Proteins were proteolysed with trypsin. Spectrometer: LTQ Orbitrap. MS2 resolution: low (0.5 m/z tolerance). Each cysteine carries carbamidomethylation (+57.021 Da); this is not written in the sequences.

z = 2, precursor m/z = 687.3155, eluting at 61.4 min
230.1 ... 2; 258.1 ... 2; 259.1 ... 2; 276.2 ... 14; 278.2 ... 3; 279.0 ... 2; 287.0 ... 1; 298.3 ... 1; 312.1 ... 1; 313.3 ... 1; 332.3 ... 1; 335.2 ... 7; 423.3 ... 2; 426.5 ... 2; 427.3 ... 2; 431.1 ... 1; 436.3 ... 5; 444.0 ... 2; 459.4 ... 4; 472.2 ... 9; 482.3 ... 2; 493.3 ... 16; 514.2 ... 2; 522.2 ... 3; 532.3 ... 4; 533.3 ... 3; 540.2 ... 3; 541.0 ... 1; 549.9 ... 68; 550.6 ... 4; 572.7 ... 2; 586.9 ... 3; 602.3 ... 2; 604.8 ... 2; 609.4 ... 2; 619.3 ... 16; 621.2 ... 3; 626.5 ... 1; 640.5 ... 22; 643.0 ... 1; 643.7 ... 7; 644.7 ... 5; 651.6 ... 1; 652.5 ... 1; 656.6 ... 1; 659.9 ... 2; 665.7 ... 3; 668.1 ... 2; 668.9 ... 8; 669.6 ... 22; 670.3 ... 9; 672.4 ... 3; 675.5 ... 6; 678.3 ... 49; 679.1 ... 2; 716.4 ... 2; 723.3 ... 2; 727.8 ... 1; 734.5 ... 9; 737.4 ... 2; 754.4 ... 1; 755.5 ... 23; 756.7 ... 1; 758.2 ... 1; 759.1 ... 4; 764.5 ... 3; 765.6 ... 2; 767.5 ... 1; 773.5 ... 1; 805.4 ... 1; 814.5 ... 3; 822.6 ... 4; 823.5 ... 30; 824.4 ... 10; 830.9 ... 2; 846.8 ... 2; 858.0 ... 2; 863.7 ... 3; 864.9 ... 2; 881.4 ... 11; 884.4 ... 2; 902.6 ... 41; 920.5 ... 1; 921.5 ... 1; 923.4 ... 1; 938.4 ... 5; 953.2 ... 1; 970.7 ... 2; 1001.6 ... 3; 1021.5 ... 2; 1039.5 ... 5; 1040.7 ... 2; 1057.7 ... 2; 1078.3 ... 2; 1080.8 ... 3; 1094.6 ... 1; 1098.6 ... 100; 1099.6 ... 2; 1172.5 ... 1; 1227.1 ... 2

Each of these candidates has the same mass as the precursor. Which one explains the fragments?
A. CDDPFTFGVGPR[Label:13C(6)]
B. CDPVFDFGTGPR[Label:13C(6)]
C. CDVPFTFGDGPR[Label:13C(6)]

Option B.

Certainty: 99%
Annotation: [(276.2, "b2"), (278.2, "y2"), (335.2, "y3"), (436.3, "y4"), (472.2, "b4"), (493.3, "y5"), (549.9, "y10(2+)"), (619.3, "b5"), (640.5, "y6"), (678.3, "precursor-H2O(2+)"), (716.4, "b6-H2O"), (734.5, "b6"), (755.5, "y7"), (756.7, "y7 iso1"), (881.4, "b7"), (902.6, "y8"), (938.4, "b8"), (1001.6, "y9"), (1039.5, "b9"), (1040.7, "b9 iso1"), (1098.6, "y10"), (1099.6, "y10 iso1")]